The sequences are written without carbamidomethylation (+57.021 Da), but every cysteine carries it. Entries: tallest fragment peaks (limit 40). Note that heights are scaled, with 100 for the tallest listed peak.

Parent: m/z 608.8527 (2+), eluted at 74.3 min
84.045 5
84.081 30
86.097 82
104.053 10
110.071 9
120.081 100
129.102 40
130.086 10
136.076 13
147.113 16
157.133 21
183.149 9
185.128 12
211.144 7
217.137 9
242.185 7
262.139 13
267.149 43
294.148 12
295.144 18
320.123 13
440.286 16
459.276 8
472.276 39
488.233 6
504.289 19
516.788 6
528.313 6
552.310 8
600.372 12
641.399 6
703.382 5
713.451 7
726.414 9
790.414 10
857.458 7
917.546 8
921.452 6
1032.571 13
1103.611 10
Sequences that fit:
  IADGFLKPIDK: secure
Elemental formula: C57H93N13O16
Calculated mass: 1215.6863 Da
Mass error: +3.7 ppm
Matched intensity: 69%
Bonds covered: 8 of 10
Precursor neutral mass: 1215.691 Da
Order taken from the database: G4-F5, P8-I9
Peak identities:
- y1, 147.113
- y2, 262.139
- y4, 472.276
- y5, 600.372
- y6, 713.451
- y8, 917.546
- y8^2, 459.276
- y9, 1032.571
- y9^2, 516.788
- y10, 1103.611
- y10^2, 552.310
- b2, 185.128
- y1-H2O, 129.102
- y1-NH3, 130.086
- a2, 157.133
- internal PI-CO, 183.149
- internal PI, 211.144
- internal LK, 242.185
- internal DGF, 320.123
- immonium K-NH3, 84.081
- immonium L/I, 86.097
- immonium F, 120.081

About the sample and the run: Origin (species): Mytilus edulis. Sample details: material: digestive gland mitochondria; extract: phosphoprotein enrichment; treatment: hypoxia-reoxygenation (10 min anoxia, 15 min reoxygenation). The digest was prepared with trypsin. Analysis was carried out on Q Exactive.